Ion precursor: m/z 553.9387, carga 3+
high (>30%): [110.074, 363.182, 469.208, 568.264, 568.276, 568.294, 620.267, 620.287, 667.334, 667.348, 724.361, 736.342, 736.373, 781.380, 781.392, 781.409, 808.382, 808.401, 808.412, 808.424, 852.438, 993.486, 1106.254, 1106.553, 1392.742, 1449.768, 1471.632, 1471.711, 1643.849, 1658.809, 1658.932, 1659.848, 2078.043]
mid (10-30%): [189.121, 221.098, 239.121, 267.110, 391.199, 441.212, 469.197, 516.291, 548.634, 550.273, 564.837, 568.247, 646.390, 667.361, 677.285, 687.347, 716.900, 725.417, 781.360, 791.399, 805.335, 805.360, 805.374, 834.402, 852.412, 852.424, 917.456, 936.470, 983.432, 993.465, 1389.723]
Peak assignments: imm H at 110.074, y2 at 189.121, b2-H2O at 221.098, b2 at 239.121, internal-PQH at 363.182, b8 2+ at 391.199, a4 at 441.212, b4 at 469.208, b5-H2O at 550.273, b5 at 568.276, internal-PQHEQ at 620.287, b6 at 667.334, b7 at 724.361, b14 2+ at 736.342, b8 at 781.380, y7-NH3 at 791.399, y7 at 808.401, b9-H2O at 834.402, b9 at 852.424, y9 at 936.470, y10 at 993.465, b14 at 1471.711
Peptide: HTTEVVGGAPQHEQIG
Estimated probability: 0.99
PTMs: none | Explained intensity: 35% | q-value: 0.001 | Source protein: Integrin alpha-4 (ITGA4, P13612) | Position in protein: 264-279 | Taxon: Homo sapiens | Precursor neutral mass: 1658.794 Da | Residues the ladder does not order: H1-T2, T3-E4, P10-Q14, I15-G16

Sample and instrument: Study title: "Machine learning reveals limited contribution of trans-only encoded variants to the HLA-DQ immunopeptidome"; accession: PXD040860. Sample from Homo sapiens. Recorded for this sample: run type: fraction series; strain: IHW09043; material: HLA-homozygous B lymphoblastoid cells; medium: RPMI with 15% fetal bovine serum and sodium pyruvate; extract: HLA-DQ-bound peptides (SPVL3 antibody affinity eluate); fraction: RP-HPLC fraction 17. The peptides under study were measured in the absence of a protease digestion step. Instrument = TripleTOF 5600.